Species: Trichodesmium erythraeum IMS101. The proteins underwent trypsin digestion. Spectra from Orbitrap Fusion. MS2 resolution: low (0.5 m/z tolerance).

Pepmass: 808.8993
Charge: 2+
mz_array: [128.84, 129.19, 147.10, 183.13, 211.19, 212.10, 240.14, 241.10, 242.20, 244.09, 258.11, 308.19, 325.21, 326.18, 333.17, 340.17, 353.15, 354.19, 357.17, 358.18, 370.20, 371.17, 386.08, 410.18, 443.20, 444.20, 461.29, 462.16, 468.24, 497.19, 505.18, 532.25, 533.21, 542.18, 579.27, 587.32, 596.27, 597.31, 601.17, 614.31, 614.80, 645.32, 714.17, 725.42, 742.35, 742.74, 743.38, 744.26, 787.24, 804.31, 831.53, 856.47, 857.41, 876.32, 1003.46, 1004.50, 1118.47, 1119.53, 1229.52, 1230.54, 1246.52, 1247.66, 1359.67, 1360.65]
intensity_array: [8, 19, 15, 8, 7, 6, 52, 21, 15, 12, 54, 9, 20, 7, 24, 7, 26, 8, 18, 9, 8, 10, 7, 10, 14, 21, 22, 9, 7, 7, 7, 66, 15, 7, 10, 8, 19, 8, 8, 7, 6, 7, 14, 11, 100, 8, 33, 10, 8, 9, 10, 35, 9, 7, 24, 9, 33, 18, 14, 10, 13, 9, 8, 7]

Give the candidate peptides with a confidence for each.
{"EQIQDFNPIAQGEK": "almost certain"}

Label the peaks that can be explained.
y1 (147.10), b2-H2O (240.14), b2 (258.11), y3 (333.17), b3-H2O (353.15), b3 (371.17), y4-H2O (443.20), y4-NH3 (444.20), y4 (461.29), y4 iso1 (462.16), y5 (532.25), y5 iso1 (533.21), b5-H2O (596.27), b5 (614.31), y11-H2O²⁺ (614.80), y6 (645.32), y7-NH3 (725.42), y7 (742.35), y8 (856.47), y9 (1003.46), y9 iso1 (1004.50), y10 (1118.47), y10 iso1 (1119.53), y11-NH3 (1229.52), y11-NH3 iso1 (1230.54), y11 (1246.52), y11 iso1 (1247.66), y12 (1359.67), y12 iso1 (1360.65)

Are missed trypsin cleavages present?
Count: 0.

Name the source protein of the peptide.
Isoleucine--tRNA ligase (ileS, Q10YK7), residues 869 to 882.